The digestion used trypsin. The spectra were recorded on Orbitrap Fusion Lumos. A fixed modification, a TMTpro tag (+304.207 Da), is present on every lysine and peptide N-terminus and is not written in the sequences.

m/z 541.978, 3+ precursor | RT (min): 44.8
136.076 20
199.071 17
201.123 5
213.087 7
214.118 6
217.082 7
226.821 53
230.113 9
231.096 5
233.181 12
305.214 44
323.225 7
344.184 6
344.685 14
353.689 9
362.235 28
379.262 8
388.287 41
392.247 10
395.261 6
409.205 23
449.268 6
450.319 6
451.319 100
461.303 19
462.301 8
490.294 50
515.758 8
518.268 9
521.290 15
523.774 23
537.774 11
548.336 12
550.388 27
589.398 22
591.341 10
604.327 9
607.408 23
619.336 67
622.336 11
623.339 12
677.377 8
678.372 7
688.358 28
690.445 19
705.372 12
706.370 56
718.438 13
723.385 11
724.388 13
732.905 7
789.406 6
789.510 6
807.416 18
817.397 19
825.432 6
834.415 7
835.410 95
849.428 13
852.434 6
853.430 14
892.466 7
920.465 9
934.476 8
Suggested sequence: GQESEVT[-18.0106]GVK (85%) or something unlisted (15%)
Modified residues: dehydration on T7 | Chemical formula: C58[13C]14H120N14[15N]4O23 | Theoretical neutral mass: 1622.9125 Da | Cleavages seen: 9 of 9 | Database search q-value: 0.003
Peak labels:
451.319 y1
550.388 y2
607.408 y3
690.445 y4
789.510 y5
395.261 y5²⁺
362.235 b1
490.294 b2
619.336 b3
706.370 b4
835.410 b5
934.476 b6
589.398 y3-H2O
623.339 y9-NH3²⁺
688.358 b4-H2O
817.397 b5-H2O
462.301 a2
591.341 a3
678.372 a4
807.416 a5
199.071 internal ES-H2O
217.082 internal ES
305.214 tag ion